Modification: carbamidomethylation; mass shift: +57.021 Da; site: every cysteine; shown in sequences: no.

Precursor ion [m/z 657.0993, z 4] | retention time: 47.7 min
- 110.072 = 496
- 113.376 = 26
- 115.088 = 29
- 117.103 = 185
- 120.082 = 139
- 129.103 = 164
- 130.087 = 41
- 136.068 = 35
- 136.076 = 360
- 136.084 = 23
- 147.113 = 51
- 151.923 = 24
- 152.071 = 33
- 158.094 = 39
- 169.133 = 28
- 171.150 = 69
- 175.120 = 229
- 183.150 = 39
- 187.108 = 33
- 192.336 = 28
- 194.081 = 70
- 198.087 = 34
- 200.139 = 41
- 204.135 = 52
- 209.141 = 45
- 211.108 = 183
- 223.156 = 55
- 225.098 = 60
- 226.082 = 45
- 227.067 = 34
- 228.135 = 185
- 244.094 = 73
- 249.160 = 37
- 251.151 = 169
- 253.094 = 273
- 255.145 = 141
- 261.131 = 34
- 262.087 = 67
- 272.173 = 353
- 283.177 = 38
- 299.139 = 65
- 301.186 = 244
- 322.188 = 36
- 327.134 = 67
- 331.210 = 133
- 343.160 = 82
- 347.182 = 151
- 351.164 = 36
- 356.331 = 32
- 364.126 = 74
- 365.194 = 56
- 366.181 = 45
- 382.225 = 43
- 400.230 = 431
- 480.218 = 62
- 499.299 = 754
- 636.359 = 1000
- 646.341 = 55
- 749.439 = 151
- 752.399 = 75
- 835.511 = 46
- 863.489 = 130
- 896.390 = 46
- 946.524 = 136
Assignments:
| m/z | ion |
|---|---|
| 175.120 | y1+ +R |
| 272.173 | y2+ +P |
| 400.230 | y3+ +Q |
| 499.299 | y4+ +V |
| 636.359 | y5+ +H |
| 749.439 | y6+ +I |
| 863.489 | y7+ +N |
| 228.135 | b2+ +VQ |
| 343.160 | b3+ +D |
| 480.218 | b4+ +H |
| 158.094 | y1-NH3+ |
| 255.145 | y2-NH3+ |
| 946.524 | y8-CH4SO+ |
| 211.108 | b2-NH3+ |
| 200.139 | a2+ |
| 223.156 | int(HI-CO) |
| 225.098 | int(DH-CO) |
| 244.094 | int(QD) |
| 251.151 | int(HI) |
| 253.094 | int(DH) |
| 262.087 | int(M(+15.99)N) |
| 299.139 | int(YY-CO) |
| 327.134 | int(YY) |
| 365.194 | int(NIH) |
| 110.072 | Imm-H |
| 136.076 | Imm-Y |
Best candidate: VQDHIQSRIVYYLM(+15.99)NIHVQPR
Certainty: 0.99
Modifications: oxidation on M14
Formula: C117H185N35O32S
Cleavages seen: 10 of 20
Protein match: 6-phosphofructo-2-kinase/fructose-2,6-bisphosphatase 3 (PFKFB3, Q16875)
Position in protein: 227-247
Protein's organism: Homo sapiens
Order taken from the database: V1-Q2, I5-M14

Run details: The sample derives from Homo sapiens. Digest: trypsin. Fragmentation technique: HCD.